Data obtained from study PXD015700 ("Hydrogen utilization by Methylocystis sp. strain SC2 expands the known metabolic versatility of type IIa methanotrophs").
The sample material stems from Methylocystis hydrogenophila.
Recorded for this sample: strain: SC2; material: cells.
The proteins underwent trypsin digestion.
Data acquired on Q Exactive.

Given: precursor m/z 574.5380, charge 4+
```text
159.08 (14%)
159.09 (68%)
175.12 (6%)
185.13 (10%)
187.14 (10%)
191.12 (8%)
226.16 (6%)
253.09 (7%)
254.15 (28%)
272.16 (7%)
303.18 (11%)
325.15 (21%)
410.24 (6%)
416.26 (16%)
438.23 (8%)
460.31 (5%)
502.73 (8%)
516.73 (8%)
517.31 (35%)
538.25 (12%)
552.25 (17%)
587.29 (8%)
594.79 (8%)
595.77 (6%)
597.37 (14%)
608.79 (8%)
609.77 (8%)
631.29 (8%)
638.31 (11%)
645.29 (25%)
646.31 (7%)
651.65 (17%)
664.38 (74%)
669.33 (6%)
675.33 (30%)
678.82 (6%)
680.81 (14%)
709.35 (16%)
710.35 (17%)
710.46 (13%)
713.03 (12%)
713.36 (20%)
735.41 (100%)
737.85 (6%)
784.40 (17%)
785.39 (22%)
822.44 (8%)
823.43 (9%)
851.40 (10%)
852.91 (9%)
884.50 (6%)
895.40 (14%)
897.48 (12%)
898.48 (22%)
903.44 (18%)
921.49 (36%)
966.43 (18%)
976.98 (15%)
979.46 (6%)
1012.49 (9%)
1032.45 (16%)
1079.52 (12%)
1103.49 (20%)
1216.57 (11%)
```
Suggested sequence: none found